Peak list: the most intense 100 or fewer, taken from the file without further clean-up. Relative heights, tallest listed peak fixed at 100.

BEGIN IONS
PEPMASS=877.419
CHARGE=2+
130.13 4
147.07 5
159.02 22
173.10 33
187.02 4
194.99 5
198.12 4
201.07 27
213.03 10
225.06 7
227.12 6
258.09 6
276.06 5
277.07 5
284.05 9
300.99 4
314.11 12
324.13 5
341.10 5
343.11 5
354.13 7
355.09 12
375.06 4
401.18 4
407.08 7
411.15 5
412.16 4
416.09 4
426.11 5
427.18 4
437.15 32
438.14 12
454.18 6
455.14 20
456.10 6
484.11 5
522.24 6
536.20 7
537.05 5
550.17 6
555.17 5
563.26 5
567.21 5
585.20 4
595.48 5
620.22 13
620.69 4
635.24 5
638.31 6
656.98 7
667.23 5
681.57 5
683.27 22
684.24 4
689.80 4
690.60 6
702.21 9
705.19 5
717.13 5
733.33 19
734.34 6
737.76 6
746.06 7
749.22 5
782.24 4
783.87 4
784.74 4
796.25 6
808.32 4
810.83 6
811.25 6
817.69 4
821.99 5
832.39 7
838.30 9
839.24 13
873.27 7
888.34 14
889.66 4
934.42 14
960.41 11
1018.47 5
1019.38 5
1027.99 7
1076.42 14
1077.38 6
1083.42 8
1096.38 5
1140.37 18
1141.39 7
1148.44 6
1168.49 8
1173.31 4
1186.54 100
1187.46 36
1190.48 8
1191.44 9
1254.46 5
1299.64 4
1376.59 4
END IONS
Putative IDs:
  TVIWNGPM[+15.9949]GVFEMEK | firm, 99%
Modifications: oxidation on M8
Share of listed intensity explained: 23%
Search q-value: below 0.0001
Protein: Phosphoglycerate kinase (pgk, Q10Z46)
Taxon: Trichodesmium erythraeum
Measured neutral mass: 1752.823 Da
Fragment assignments: a2 173.10, b2 201.07, y5 683.27, immonium W 159.02, y10 1140.37, y7 839.24, b3 314.11, y9 1083.42, y4 536.20, y3 407.08, y10 13C 1141.39, y2-H2O 258.09, y11 1254.46, y1 147.07, y2 276.06, y6 782.24, y5 13C 684.24

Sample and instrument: In terms of species, the sample is from Trichodesmium erythraeum IMS101. Conditions of this sample: strain: IMS101. enzyme=trypsin. Source instrument: Orbitrap Fusion. The fragment scans are low resolution (about ±0.5 m/z).